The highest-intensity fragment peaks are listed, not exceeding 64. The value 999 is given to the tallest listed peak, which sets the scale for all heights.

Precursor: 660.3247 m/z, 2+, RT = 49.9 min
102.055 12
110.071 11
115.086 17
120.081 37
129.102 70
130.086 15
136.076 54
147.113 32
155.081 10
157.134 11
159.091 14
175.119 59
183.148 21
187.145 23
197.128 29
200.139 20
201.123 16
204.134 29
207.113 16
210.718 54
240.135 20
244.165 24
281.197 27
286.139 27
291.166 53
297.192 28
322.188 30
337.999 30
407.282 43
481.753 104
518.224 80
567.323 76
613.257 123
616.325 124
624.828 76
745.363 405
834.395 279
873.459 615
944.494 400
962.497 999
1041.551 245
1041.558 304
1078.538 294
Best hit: YDPAKEFFFR
ID confidence: 0.99
Not ruled out: none close
Mods: none
Molecular formula: C65H86N14O16
Calculated mass: 1318.6346 Da
Matched intensity: 41%
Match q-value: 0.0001
Organism: Chlamydomonas reinhardtii
Precursor neutral mass: 1318.635 Da
Order not shown by the fragments: Y1-D2
Interpreted peaks: 873.459 -> y6+, 745.363 -> y5+, 944.494 -> y7+, 1041.551 -> y8+, 616.325 -> y4+, 175.119 -> y1+, 136.076 -> Imm-Y, 120.081 -> Imm-F, 322.188 -> y2+, 297.192 -> int(PAK), 102.055 -> Imm-E

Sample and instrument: The sample was prepared from Chlamydomonas reinhardtii. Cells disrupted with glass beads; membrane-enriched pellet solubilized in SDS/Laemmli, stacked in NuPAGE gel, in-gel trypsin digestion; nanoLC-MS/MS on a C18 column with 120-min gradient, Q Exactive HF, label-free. Conditions of this sample: material: cells, membrane-enriched pellet; treatment: control (UV-B blocked); time: 16 h; medium: High Salt Medium. The protein sample was treated with trypsin for digestion. MS/MS acquired on Q Exactive HF.